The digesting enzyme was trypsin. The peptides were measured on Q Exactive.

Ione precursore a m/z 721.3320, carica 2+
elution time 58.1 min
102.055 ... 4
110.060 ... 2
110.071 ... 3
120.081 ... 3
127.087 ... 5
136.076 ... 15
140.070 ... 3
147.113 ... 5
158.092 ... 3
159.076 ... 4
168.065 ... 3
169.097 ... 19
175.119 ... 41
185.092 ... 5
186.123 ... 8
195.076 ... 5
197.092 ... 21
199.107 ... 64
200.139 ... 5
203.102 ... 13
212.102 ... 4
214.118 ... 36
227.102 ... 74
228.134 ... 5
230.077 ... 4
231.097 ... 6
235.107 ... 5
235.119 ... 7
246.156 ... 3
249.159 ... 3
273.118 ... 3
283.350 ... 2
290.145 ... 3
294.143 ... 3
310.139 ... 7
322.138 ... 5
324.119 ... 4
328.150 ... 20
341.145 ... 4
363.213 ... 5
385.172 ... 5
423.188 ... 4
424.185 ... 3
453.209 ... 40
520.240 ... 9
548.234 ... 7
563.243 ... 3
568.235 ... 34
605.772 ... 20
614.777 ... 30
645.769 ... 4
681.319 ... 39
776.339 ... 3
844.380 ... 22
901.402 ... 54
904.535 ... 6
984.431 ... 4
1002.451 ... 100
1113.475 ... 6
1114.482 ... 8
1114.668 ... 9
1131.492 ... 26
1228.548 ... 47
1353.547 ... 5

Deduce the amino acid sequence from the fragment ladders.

The precursor appears at m/z 721.3320 with charge 2+; its neutral mass is 1440.649 Da.

From the C-terminus, the y series, with water plus one proton (19.018) as its origin:
y1 175.119: +156.101 = R
y2 290.145: +115.026 = D
y3 453.209: +163.064 = Y
y4 568.235: +115.026 = D
y5 681.319: +113.084 = L/I
y6 844.380: +163.061 = Y
y7 901.402: +57.022 = G
y8 1002.451: +101.049 = T
y9 1131.492: +129.041 = E
y10 1228.548: +97.056 = P
How far from the last y ion to MH+? 213.11 = a gap that could be G + R, or N + V

Sequence with mass gaps: (213.11 Da)PETGYLDYDR. L is written for L/I.

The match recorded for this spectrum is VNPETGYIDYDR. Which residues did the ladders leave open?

213.11: VN, 213.111 by calculation
Whole peptide: calculated 1440.652 Da, measured 1440.649.

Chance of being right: 0.99
Annotated peaks:
* 175.119 = y1 +R
* 290.145 = y2 +D
* 453.209 = y3 +Y
* 568.235 = y4 +D
* 681.319 = y5 +I
* 844.380 = y6 +Y
* 901.402 = y7 +G
* 1002.451 = y8 +T
* 1131.492 = y9 +E
* 1228.548 = y10 +P
* 614.777 = y10²⁺
* 214.118 = b2 +VN
* 158.092 = y1-NH3
* 273.118 = y2-NH3
* 984.431 = y8-H2O
* 1113.475 = y9-H2O
* 605.772 = y10-H2O²⁺
* 197.092 = b2-NH3
* 294.143 = b3-NH3
* 423.188 = b4-NH3
* 186.123 = a2
* 159.076 = TG internal
* 199.107 = PE-CO internal
* 203.102 = ET-CO internal
* 212.102 = NP internal
* 227.102 = PE internal
* 231.097 = ET internal
* 310.139 = PET-H2O internal
* 322.138 = TGY internal
* 328.150 = PET internal
* 341.145 = NPE internal
* 385.172 = PETG internal
* 548.234 = PETGY internal
* 102.055 = Imm-E
* 136.076 = Imm-Y
* 1114.482 = y9-H2O M+1